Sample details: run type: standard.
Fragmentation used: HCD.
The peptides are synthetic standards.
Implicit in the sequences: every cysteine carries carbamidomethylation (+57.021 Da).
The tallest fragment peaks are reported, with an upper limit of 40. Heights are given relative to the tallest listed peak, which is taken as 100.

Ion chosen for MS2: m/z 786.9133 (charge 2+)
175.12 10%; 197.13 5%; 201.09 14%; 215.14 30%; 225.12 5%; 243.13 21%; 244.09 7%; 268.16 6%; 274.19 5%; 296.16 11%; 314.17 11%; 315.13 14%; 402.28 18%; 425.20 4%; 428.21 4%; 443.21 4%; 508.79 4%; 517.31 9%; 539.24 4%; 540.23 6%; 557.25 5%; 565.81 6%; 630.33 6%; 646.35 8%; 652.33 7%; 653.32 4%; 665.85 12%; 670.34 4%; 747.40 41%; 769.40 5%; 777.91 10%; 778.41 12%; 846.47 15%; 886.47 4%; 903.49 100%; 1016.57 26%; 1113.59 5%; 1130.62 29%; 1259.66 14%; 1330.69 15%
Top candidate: ELAENLGVTEDKVR (99%)
Modifications: none; Elemental formula: C66H113N19O25; Mass error: -2.2 ppm; Explained intensity: 97%; Neutral mass: 1571.812 Da; Residues the ladder does not order: E1-L2
Fragment annotation:
175.12: y1
274.19: y2
402.28: y3
517.31: y4
646.35: y5
747.40: y6
846.47: y7
903.49: y8
1016.57: y9
508.79: y9^2
1130.62: y10
565.81: y10^2
1259.66: y11
630.33: y11^2
1330.69: y12
665.85: y12^2
243.13: b2
314.17: b3
443.21: b4
557.25: b5
670.34: b6
886.47: y8-NH3
1113.59: y10-NH3
225.12: b2-H2O
296.16: b3-H2O
425.20: b4-H2O
539.24: b5-H2O
540.23: b5-NH3
652.33: b6-H2O
653.32: b6-NH3
215.14: a2
777.91: precursor-H2O^2
778.41: precursor-NH3^2
201.09: AE internal
244.09: EN internal
315.13: AEN internal
428.21: LAEN internal